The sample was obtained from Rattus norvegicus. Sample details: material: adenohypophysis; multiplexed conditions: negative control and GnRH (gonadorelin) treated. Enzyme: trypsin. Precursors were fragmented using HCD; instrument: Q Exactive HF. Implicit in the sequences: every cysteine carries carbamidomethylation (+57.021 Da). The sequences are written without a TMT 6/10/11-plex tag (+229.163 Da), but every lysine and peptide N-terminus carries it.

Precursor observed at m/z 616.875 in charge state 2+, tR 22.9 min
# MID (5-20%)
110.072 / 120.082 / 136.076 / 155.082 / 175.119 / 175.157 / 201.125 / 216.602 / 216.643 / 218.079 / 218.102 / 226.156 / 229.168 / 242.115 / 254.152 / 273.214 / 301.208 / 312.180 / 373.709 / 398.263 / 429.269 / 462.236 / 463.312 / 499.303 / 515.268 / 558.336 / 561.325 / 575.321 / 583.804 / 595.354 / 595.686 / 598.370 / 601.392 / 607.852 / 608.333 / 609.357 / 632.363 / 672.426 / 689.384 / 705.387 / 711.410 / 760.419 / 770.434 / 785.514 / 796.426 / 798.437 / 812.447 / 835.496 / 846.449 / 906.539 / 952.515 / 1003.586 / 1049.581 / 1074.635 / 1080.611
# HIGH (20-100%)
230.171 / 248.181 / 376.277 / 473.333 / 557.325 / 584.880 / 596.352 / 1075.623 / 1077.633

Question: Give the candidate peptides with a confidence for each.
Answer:
* PAYAGAPK 99%

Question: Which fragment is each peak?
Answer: 136.076 (imm(Y)), 230.171 (intact tag), 376.277 (y(1)), 398.263 (b(2)), 473.333 (y(2)), 561.325 (b(3)), 601.392 (y(4)), 632.363 (b(4)), 672.426 (y(5)), 689.384 (b(5)), 760.419 (b(6)), 835.496 (y(6)), 906.539 (y(7))

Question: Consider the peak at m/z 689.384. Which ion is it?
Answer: The peak at m/z 689.384 is assigned to b(5), which represents the first 5 residues (PAYAG), charge 1+.